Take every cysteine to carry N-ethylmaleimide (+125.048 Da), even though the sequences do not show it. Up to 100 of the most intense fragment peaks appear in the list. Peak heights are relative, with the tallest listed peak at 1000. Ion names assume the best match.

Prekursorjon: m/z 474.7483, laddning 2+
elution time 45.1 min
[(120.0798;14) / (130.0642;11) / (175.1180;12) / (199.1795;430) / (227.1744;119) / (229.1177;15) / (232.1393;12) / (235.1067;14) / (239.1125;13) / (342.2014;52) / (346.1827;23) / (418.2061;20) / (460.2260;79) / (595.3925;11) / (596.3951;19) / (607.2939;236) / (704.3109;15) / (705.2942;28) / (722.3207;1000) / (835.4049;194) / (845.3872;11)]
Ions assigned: y1 +R 175.1180; y2 +G 232.1393; y3 +N 346.1827; y4 +N 460.2260; y5 +F 607.2939; y6 +D 722.3207; y7 +L 835.4049; y7 2+ 418.2061; b2 +LL 227.1744; b3 +D 342.2014; y6-H2O 704.3109; y6-NH3 705.2942; a2 199.1795; LD internal 229.1177; imm(F) 120.0798
Shortlist:
1. LLDFNNGR: confident
Modifications: none
Molecular formula: C41H65N13O13
Calculated monoisotopic mass: 947.4825 Da
Intensity explained: 97%
Bonds covered: 7 of 7
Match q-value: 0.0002
Precursor neutral mass: 947.482 Da
Order taken from the database: none

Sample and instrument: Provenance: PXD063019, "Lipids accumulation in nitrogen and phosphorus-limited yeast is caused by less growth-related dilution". Species listed for the study: Yarrowia lipolytica and Rhodotorula toruloides. Protease: trypsin. Method used for fragmentation: HCD.